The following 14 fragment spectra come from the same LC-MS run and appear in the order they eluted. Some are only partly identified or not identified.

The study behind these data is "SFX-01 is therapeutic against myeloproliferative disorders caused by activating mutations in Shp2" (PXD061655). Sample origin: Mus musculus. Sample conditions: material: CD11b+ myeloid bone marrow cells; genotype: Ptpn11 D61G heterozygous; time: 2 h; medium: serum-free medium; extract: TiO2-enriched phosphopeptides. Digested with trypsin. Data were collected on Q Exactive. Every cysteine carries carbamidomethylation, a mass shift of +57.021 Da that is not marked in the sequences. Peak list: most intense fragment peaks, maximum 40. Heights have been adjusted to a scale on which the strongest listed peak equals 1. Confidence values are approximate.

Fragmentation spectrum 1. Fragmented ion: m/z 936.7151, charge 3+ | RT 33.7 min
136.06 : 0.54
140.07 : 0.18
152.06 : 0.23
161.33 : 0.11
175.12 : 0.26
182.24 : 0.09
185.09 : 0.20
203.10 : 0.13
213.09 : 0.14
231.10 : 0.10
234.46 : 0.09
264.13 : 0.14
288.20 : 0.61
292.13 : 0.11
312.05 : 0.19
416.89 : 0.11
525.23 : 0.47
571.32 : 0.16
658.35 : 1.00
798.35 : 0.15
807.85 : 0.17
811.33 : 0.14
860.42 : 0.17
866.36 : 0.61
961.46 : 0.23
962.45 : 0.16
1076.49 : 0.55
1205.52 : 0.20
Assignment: ETPPSQDQSGSPS[Phospho]SHEDTSDSGPELR picked at isotope +1
Match probability: 0.40
Other contenders: ETPPSQDQSGSPSS[Phospho]HEDTSDSGPELR picked at isotope +1 [0.30]; ETPPSQDQSGS[Phospho]PSSHEDTSDSGPELR picked at isotope +1 [0.15]; anything else [0.15]
Fragment ions (first sequence):
658.35,y6
288.20,y2
866.36,b8-NH3
1076.49,y10
525.23,PPSQD internal
175.12,y1
961.46,y9
185.09,PS internal
1205.52,y11
860.42,y8
571.32,y5
798.35,y15-H3PO4^2
213.09,b2-H2O
203.10,a2
231.10,b2

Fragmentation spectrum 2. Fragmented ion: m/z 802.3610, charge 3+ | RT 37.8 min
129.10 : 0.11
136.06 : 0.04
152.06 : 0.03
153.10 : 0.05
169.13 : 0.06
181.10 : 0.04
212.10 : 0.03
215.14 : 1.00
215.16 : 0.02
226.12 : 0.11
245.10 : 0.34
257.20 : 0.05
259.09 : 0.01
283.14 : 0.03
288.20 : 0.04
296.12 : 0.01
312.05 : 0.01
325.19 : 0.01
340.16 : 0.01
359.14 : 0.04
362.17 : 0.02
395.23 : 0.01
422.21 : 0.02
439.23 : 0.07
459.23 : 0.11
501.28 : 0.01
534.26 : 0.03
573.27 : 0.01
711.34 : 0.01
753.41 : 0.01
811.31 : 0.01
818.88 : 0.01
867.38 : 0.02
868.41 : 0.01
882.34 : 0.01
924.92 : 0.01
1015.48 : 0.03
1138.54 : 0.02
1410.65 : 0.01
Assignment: KKPS[Phospho]EGEEEAASAGGPQVNPM[Oxidation]PV
Match probability: 0.75
Other contenders: KKPSEGEEEAAS[Phospho]AGGPQVNPM[Oxidation]PV [0.15]
Fragment ions (first sequence):
215.14,y2
245.10,PM[Oxidation] internal
129.10,b2^2
226.12,PQ internal
459.23,y4
439.23,PQVN internal
257.20,b2
359.14,NPM[Oxidation] internal
212.10,NP internal
534.26,b10-H3PO4^2
283.14,GPQ internal
867.38,b17^2
362.17,y3
1138.54,b11-H3PO4
325.19,PQV internal
573.27,y5
259.09,EE internal
340.16,GGPQ internal
395.23,y4-CH4SO
1410.65,b15-H3PO4

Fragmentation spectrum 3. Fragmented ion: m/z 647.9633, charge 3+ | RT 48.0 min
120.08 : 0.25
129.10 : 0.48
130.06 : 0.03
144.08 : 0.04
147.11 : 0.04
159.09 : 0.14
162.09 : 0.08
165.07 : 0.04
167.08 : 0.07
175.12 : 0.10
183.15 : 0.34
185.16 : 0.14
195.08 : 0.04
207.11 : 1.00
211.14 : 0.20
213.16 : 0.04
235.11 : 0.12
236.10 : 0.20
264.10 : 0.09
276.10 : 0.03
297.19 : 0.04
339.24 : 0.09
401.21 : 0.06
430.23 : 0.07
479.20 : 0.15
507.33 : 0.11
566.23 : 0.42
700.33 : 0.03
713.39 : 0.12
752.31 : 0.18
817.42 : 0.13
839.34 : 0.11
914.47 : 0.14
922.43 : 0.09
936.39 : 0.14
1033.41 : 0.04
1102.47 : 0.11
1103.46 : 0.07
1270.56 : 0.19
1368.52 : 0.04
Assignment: SFPIKPAPS[Phospho]PSWSGSCR picked at isotope +1
Match probability: 0.99
Fragment ions:
207.11,a2
566.23,y5
183.15,PI-CO internal
120.08,imm. F
211.14,PI internal
1270.56,y12-H3PO4
752.31,y6
479.20,y4
159.09,imm. W
235.11,b2
1102.47,y10-H3PO4
507.33,PIKPA internal
839.34,y7
175.12,y1
339.24,PIK internal
297.19,KPA internal

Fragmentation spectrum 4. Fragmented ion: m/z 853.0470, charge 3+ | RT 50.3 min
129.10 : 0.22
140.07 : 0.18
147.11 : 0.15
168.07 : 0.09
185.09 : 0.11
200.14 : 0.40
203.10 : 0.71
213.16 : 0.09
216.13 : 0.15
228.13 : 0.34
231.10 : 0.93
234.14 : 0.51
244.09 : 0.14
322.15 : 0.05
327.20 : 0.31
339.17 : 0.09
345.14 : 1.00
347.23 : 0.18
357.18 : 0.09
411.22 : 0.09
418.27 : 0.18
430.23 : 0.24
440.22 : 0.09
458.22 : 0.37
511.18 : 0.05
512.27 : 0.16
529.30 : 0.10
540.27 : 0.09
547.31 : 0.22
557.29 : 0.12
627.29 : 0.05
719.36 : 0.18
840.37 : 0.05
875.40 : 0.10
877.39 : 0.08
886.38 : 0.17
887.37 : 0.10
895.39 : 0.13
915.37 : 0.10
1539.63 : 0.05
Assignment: TENLVLPSHTGFCQS[Phospho]SGDEALSK
Match probability: 0.60
Other contenders: TENLVLPSHTGFCQSS[Phospho]GDEALSK [0.35]
Fragment ions (first sequence):
345.14,b3
231.10,b2
203.10,a2
234.14,y2
200.14,NL-CO internal
458.22,b4
228.13,NL internal
327.20,NLV internal
430.23,a4
129.10,y1-H2O
547.31,y5
418.27,y4
347.23,y3
719.36,y7
216.13,y2-H2O
147.11,y1
244.09,EN internal
895.39,y17-H3PO4^2
557.29,b5
185.09,PS internal
529.30,y5-H2O
875.40,y9-H3PO4
213.16,LV internal
440.22,b4-H2O
339.17,ENL-H2O internal
357.18,ENL internal
540.27,b5-NH3
322.15,PSH internal

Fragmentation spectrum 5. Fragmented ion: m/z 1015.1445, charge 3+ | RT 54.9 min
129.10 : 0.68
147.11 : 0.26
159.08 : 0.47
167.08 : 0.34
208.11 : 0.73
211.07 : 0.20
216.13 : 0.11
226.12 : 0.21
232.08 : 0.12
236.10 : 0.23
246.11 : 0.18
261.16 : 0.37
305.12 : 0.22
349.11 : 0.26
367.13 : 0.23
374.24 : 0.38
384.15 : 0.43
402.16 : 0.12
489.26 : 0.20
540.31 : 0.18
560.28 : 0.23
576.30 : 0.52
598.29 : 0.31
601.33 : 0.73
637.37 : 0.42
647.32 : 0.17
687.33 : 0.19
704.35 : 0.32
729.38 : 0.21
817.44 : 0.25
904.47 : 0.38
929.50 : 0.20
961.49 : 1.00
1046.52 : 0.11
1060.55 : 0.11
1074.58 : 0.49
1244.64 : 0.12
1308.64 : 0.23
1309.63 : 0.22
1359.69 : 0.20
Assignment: TGSSS[Phospho]PPGGLSKPGSQLDSM[Oxidation]LGSLQSDLNK picked at isotope +2
Match probability: 0.50
Other contenders: TGSSSPPGGLSKPGS[Phospho]QLDSM[Oxidation]LGSLQSDLNK picked at isotope +2 [0.15]; TGSSSPPGGLS[Phospho]KPGSQLDSM[Oxidation]LGSLQSDLNK picked at isotope +2 [0.15]; TGSS[Phospho]SPPGGLSKPGSQLDSM[Oxidation]LGSLQSDLNK picked at isotope +2 [0.05]; anything else [0.15]
Fragment ions (first sequence):
961.49,y9
129.10,y1-H2O
576.30,y5
1074.58,y10
159.08,b2
904.47,y8
374.24,y3
261.16,y2
704.35,y6
598.29,PGSQLD internal
147.11,y1
817.44,y7
1308.64,y12
489.26,y4
687.33,y6-NH3
540.31,PGGLSK internal
246.11,b3
1244.64,y12-CH4SO
402.16,b5-H3PO4
216.13,SK internal

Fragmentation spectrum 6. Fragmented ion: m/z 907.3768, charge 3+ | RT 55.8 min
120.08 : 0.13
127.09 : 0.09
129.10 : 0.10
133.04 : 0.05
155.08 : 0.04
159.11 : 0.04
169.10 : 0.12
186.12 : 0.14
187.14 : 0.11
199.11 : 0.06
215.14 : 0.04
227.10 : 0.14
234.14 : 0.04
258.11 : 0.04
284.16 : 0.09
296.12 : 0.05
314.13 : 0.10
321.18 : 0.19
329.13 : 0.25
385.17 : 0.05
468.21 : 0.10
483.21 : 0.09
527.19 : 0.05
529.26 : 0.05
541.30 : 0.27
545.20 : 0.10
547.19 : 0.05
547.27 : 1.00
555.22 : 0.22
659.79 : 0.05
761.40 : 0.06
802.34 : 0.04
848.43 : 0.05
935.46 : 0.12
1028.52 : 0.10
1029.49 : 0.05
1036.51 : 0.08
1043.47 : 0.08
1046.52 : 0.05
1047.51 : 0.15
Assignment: DTPACPEPGPTDS[Phospho]FMTSSTIPESSK picked at isotope +1
Match probability: 0.70
Other contenders: DTPACPEPGPT[Phospho]DSFMTSSTIPESSK picked at isotope +1 [0.20]
Fragment ions (first sequence):
547.27,y5
329.13,PAC internal
555.22,PACPE internal
321.18,y3
227.10,PE internal
120.08,imm. F
935.46,y9
169.10,PA internal
187.14,TI-CO internal
129.10,y1-H2O
314.13,b3
545.20,b5
468.21,PGPTD internal
127.09,PG-CO internal
1036.51,y10
199.11,TP internal
761.40,y7
529.26,y5-H2O
296.12,b3-H2O
527.19,b5-H2O
848.43,y8
133.04,imm. C(cam)
385.17,b4
234.14,y2
215.14,TI internal
155.08,PG internal

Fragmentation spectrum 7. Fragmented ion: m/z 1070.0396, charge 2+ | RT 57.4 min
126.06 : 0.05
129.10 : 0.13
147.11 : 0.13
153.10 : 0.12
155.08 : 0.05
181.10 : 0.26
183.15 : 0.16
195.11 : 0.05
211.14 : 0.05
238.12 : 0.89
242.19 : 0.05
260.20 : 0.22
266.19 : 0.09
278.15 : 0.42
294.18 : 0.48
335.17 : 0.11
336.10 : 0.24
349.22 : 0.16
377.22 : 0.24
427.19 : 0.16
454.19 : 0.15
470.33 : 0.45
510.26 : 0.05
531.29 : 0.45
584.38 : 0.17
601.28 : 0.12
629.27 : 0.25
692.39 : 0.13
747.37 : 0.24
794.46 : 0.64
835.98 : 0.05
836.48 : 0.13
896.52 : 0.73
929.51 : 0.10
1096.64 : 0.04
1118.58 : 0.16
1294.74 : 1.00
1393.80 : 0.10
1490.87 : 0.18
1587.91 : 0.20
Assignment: SEPGT[Phospho]PPVPTSLPSQNPILK
Match probability: 0.85
Other contenders: S[Phospho]EPGTPPVPTSLPSQNPILK [0.15]
Termini: one end was not made by the enzyme
Fragment ions (first sequence):
1294.74,y12
896.52,y8
794.46,y15^2
294.18,PPV internal
470.33,y4
629.27,PGT[Phospho]PPV internal
336.10,PGT[Phospho] internal
747.37,b8-H3PO4
260.20,y2
1587.91,y15
1490.87,y14
584.38,y5
427.19,PSQN internal
183.15,LP-CO internal
454.19,b5-H3PO4
129.10,y1-H2O
147.11,y1
1393.80,y13
835.98,y16-H3PO4^2
195.11,PP internal
211.14,LP internal
242.19,y2-H2O
155.08,PG internal
1096.64,y10

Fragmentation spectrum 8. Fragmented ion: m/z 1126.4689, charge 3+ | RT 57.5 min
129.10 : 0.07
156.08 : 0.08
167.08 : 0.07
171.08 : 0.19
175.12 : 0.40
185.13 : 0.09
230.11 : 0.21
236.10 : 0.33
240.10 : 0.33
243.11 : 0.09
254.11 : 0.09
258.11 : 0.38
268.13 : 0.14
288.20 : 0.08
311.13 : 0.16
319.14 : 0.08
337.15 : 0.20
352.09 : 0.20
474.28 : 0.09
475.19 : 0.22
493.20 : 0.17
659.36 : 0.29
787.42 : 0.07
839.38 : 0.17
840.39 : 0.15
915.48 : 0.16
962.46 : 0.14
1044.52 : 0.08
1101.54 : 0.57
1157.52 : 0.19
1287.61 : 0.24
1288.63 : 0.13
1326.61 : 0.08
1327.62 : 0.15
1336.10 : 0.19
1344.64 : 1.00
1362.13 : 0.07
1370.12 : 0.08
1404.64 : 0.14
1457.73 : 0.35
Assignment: SST[Phospho]PSS[Phospho]PTGTSSTDSGGQHLGWGEQQGQWLR picked at isotope +1
Match probability: 0.15
Other contenders: SS[Phospho]TPSS[Phospho]PTGTSSTDSGGQHLGWGEQQGQWLR picked at isotope +1 [0.15]; S[Phospho]STPSS[Phospho]PTGTSSTDSGGQHLGWGEQQGQWLR picked at isotope +1 [0.10]; SST[Phospho]PSSPT[Phospho]GTSSTDSGGQHLGWGEQQGQWLR picked at isotope +1 [0.05]; anything else [0.55]
Fragment ions (first sequence):
1344.64,y11
1101.54,y9
175.12,y1
258.11,b3-H3PO4
1457.73,y12
659.36,y5
1287.61,y10
352.09,PSS[Phospho] internal
1157.52,y21^2
915.48,y7
1327.62,y11-NH3
962.46,y17^2
243.11,GGQ internal
474.28,y3
1326.61,y11-H2O
1370.12,y26-H3PO4^2
1044.52,y8
288.20,y2
787.42,y6

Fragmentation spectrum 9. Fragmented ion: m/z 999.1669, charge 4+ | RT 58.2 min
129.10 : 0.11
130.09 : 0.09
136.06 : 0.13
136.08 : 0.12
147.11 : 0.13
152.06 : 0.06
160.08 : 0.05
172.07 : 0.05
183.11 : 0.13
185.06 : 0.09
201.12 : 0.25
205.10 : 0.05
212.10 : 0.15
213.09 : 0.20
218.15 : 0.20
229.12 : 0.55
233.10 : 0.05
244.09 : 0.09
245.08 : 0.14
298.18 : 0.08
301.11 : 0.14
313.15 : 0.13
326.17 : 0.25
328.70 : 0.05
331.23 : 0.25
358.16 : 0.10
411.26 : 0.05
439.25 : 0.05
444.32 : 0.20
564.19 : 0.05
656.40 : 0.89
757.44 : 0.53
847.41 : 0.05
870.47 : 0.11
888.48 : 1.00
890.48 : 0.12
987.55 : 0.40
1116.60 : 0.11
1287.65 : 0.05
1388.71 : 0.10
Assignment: IDEPNT[Phospho]PYHNM[Oxidation]IGDDEDAYSDSEGNEVMTPDILAK picked at isotope +2
Match probability: 0.65
Other contenders: IDEPNTPYHNM[Oxidation]IGDDEDAYS[Phospho]DSEGNEVMTPDILAK picked at isotope +2 [0.15]; IDEPNTPYHNM[Oxidation]IGDDEDAYSDS[Phospho]EGNEVMTPDILAK picked at isotope +2 [0.10]
Fragment ions (first sequence):
888.48,y8
656.40,y6
229.12,b2
757.44,y7
987.55,y9
331.23,y3
326.17,PDI internal
201.12,a2
444.32,y4
213.09,PD internal
218.15,y2
212.10,PN internal
245.08,DE internal
301.11,EGN internal
147.11,y1
136.08,imm. Y
129.10,y1-H2O
1116.60,y10
870.47,y8-H2O
358.16,b3
130.09,y1-NH3
244.09,NE internal
439.25,PDIL internal
205.10,MT-CO internal
233.10,MT internal
328.70,y6^2
1287.65,y12
172.07,GN internal

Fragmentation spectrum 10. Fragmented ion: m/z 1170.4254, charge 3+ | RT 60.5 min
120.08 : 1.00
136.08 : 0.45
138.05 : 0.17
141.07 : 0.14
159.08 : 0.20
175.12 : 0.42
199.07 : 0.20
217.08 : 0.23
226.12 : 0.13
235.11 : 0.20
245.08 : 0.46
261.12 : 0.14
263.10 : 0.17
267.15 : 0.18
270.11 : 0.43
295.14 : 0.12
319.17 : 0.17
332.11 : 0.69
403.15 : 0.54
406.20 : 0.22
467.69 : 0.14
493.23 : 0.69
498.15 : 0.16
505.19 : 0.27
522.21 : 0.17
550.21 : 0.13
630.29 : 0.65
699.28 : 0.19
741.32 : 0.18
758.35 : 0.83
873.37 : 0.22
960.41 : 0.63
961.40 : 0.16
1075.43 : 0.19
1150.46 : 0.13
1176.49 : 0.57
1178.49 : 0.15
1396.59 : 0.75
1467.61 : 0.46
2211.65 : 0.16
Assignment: ASEDFFGS[Phospho]SSGYSS[Phospho]EDDLAGYTDSDQHSSGSR picked at isotope +1
Match probability: 0.10
Other contenders: ASEDFFGS[Phospho]SSGYS[Phospho]SEDDLAGYTDSDQHSSGSR picked at isotope +1 [0.10]; ASEDFFGSS[Phospho]SGYSS[Phospho]EDDLAGYTDSDQHSSGSR picked at isotope +1 [0.10]; ASEDFFGSS[Phospho]SGYS[Phospho]SEDDLAGYTDSDQHSSGSR picked at isotope +1 [0.10]; anything else [0.60]
Fragment ions (first sequence):
120.08,imm. F
758.35,y7
1396.59,y13
493.23,y5
332.11,SED internal
630.29,y6
960.41,y9
1176.49,y11
403.15,b4
245.08,ED internal
1467.61,y14
136.08,imm. Y
270.11,b3-H2O
175.12,y1
217.08,SE internal
873.37,y8
406.20,y4
235.11,DF-CO internal
159.08,b2
199.07,SE-H2O internal
1075.43,y10
741.32,y7-NH3
267.15,FF-CO internal
319.17,y3
263.10,DF internal
961.40,y18-H2O^2
141.07,b2-H2O
550.21,b5
295.14,FF internal

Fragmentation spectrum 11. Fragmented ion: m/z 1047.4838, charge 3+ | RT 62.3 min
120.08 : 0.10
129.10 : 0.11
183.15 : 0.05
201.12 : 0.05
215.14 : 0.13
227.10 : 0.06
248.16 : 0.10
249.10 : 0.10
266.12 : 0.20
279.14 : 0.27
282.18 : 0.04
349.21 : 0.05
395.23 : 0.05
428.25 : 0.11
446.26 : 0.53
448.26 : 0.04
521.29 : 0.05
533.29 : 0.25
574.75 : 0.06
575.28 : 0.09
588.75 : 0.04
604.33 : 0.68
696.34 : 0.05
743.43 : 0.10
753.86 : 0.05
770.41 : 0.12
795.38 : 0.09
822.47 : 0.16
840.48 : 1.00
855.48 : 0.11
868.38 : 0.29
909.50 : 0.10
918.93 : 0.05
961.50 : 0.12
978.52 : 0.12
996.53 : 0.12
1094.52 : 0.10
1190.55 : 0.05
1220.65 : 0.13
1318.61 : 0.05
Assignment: HQVRT[Phospho]PS[Phospho]PLALEDTVELSS[Phospho]PPLSPTTK
Match probability: 0.90
Other contenders: HQVRT[Phospho]PS[Phospho]PLALEDTVELS[Phospho]SPPLSPTTK [0.10]
Fragment ions (first sequence):
840.48,y8
604.33,b5-H3PO4
446.26,y4
868.38,b7-H3PO4
533.29,y5
266.12,b2
822.47,y8-H2O
996.53,y10-H3PO4
428.25,y4-H2O
129.10,y1-H2O
248.16,y2
1094.52,y10
249.10,b2-NH3
743.43,y7
909.50,y9-H3PO4
575.28,b10-H3PO4^2
521.29,b4
395.23,PPLS internal
349.21,y3
696.34,b12-H3PO4^2
753.86,b13-H3PO4^2
201.12,TV internal
588.75,b9^2
282.18,PLA internal

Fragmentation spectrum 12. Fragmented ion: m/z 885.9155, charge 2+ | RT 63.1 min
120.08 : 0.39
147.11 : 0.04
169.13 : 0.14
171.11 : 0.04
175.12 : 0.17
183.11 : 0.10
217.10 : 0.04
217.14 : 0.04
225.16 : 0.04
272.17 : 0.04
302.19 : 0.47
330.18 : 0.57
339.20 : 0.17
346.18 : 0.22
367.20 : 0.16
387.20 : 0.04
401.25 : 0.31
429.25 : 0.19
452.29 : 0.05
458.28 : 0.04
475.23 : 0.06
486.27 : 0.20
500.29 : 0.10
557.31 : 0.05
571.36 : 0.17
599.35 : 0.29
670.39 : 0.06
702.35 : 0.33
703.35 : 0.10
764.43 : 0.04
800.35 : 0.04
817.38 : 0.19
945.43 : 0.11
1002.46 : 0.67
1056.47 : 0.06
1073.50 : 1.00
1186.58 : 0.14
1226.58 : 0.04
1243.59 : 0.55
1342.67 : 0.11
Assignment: FS[Phospho]LVGIAGQDLNEGNR picked at isotope +1
Match probability: 0.99
Fragment ions:
1073.50,y10
1002.46,y9
330.18,b3-H3PO4
1243.59,y12
120.08,imm. F
702.35,y6
599.35,b6-H3PO4
346.18,y3
486.27,b5-H3PO4
817.38,y7
429.25,b4-H3PO4
175.12,y1
1186.58,y11
1342.67,y13
945.43,y8
1056.47,y10-NH3
670.39,b7-H3PO4
475.23,y4
217.10,b2-H3PO4
1226.58,y12-NH3
171.11,GI internal
800.35,y7-NH3

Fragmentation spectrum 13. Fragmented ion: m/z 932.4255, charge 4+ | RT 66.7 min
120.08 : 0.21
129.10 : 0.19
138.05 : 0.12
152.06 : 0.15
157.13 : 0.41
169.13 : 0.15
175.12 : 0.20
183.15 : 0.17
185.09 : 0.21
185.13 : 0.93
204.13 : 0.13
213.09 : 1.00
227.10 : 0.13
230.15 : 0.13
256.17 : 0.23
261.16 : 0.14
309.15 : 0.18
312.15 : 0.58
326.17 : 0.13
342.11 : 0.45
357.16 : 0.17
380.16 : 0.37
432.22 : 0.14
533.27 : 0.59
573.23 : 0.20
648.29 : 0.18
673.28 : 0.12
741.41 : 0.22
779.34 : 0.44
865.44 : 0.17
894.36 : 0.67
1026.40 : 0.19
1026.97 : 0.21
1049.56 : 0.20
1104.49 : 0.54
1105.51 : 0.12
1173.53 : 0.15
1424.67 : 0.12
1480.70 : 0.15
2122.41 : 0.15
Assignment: LAALKDEPQTVPDVPSFGDS[Phospho]PPLS[Phospho]PIDMDTQER picked at isotope +1
Match probability: 0.50
Other contenders: LAALKDEPQT[Phospho]VPDVPSFGDSPPLS[Phospho]PIDMDTQER picked at isotope +1 [0.20]; LAALKDEPQTVPDVPS[Phospho]FGDSPPLS[Phospho]PIDMDTQER picked at isotope +1 [0.15]
Fragment ions (first sequence):
213.09,PD internal
185.13,b2
894.36,y7
533.27,y4
312.15,VPD internal
1104.49,y9
779.34,y6
157.13,a2
256.17,b3
741.41,b7
185.09,PS internal
120.08,imm. F
175.12,y1
1049.56,b10-H2O
648.29,y5
1480.70,y13-H3PO4
432.22,y3
227.10,EP internal
326.17,PID internal
673.28,PIDMDT internal

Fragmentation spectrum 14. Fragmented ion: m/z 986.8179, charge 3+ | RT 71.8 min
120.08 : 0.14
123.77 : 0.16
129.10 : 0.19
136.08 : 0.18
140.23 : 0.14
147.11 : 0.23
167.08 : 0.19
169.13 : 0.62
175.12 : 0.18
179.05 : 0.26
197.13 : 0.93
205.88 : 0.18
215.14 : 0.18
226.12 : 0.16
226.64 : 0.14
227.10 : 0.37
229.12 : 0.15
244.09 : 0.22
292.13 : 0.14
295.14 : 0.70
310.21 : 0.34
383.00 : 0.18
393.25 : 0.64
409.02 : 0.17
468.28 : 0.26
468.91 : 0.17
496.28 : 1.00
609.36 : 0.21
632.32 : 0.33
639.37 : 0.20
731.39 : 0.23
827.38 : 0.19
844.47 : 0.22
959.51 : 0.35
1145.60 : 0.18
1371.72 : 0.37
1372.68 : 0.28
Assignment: ADLPVITIDPAS[Phospho]PQSPESVDLVNEELK picked at isotope +2
Match probability: 0.45
Other contenders: ADLPVITIDPASPQS[Phospho]PESVDLVNEELK picked at isotope +2 [0.40]; anything else [0.15]
Fragment ions (first sequence):
496.28,b5
1371.72,y12
959.51,y8
310.21,LPV internal
632.32,y5
468.28,a5
731.39,y6
147.11,y1
844.47,y7
609.36,b6
129.10,y1-H2O
1145.60,y10